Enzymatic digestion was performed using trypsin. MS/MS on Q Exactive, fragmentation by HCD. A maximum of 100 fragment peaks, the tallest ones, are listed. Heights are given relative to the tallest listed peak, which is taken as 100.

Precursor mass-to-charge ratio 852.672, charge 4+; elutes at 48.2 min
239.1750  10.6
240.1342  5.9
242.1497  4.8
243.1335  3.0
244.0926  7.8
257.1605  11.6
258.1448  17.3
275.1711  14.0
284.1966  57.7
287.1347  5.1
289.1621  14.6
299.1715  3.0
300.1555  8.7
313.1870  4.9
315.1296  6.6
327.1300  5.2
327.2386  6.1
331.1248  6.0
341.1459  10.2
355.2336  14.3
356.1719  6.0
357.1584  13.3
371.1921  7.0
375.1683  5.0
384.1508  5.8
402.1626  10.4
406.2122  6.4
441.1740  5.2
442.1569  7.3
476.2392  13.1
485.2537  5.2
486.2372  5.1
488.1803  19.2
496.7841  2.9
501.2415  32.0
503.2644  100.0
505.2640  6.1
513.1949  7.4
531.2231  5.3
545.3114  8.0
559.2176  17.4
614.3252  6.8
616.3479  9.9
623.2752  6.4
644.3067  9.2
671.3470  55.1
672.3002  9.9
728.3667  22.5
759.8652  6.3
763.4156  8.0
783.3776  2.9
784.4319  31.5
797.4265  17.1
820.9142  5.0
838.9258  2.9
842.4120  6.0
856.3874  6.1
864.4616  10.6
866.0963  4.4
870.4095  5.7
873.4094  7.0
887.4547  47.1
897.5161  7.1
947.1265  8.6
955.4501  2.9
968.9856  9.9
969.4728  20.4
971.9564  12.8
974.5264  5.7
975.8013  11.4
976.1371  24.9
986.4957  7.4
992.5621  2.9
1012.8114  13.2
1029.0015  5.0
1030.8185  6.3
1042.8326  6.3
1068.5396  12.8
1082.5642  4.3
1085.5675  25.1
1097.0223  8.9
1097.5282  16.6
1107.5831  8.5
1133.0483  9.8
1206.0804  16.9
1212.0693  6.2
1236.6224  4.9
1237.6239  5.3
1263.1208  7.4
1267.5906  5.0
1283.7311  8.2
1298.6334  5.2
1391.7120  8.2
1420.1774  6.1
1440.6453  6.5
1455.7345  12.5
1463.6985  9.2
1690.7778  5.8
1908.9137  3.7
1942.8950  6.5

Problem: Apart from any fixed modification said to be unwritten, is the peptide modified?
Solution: None to report.

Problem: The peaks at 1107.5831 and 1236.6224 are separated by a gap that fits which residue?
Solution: A difference of 129.0393 is observed; it matches glutamate (E), residue mass 129.0426.

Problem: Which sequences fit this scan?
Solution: GLLAQSGADAIFAHIGYGENWEDKTFIPMQK
How sure: high

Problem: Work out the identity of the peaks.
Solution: 244.0926 [int(GAD)]; 257.1605 [y2-H2O+]; 258.1448 [y2-NH3+]; 275.1711 [y2+]; 284.1966 [b3+]; 287.1347 [int(AQS)]; 300.1555 [int(DAI)]; 313.1870 [int(LAQ)]; 315.1296 [int(GADA)]; 327.2386 [a4+]; 331.1248 [int(SGAD)]; 355.2336 [b4+]; 356.1719 [int(FAH)]; 357.1584 [int(PMQ)]; 371.1921 [int(ADAI)]; 406.2122 [y3+]; 485.2537 [y4-H2O+]; 486.2372 [y4-NH3+]; 496.7841 [y8++]; 503.2644 [y4+]; 559.2176 [int(ENWE)]; 616.3479 [y5+]; 759.8652 [y12-H2O++]; 763.4156 [y6+]; 864.4616 [y7+]; 971.9564 [y16++]; 975.8013 [y26+++]; 976.1371 [y26+++ M+1]; 992.5621 [y8+]; 1097.0223 [y18++]; 1097.5282 [y18++ M+1]; 1107.5831 [y9+]; 1206.0804 [y20++]; 1236.6224 [y10+]; 1237.6239 [y10+ M+1]; 1942.8950 [y16+]

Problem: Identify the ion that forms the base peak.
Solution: m/z 503.2644 represents y4+, namely the last 4 residues (PMQK), charge 1+.

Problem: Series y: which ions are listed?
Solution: y2, y3, y4, y5, y6, y7, y8, y9, y10, y16, y18, y20 and y26.